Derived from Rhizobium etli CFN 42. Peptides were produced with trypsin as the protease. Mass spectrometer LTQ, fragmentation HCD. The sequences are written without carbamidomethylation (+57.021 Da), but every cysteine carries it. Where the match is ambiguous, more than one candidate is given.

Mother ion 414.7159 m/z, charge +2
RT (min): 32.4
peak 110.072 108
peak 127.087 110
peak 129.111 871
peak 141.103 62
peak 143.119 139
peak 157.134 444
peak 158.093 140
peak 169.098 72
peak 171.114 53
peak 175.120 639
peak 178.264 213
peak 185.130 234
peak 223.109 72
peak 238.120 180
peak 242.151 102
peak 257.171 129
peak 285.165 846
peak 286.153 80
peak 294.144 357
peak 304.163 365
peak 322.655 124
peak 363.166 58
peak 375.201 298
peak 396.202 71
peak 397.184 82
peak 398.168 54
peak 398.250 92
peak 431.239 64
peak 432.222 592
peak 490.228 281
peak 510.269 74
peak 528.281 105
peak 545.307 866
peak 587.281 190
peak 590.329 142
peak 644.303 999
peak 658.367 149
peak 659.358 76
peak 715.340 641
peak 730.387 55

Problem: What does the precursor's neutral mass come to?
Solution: In daltons, 827.417, from (m/z − 1.00728) × 2.

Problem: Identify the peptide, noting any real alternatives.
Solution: LAGPDAER
Probability: 0.99

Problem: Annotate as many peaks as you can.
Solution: 157.134 [a2], 158.093 [y1-NH3], 175.120 [y1], 185.130 [b2], 242.151 [b3], 286.153 [y2-H2O], 294.144 [y5++], 304.163 [y2], 322.655 [y6++], 375.201 [y3], 490.228 [y4], 587.281 [y5], 644.303 [y6], 715.340 [y7]

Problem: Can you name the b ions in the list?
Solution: b2 and b3.

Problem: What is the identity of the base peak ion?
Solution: Assignment for m/z 644.303: y6, i.e. the last 6 residues (GPDAER), charge 1+.

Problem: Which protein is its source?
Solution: Indoleacetamide hydrolase (RHE_PE00322, Q2K0W3), residues 319 to 326.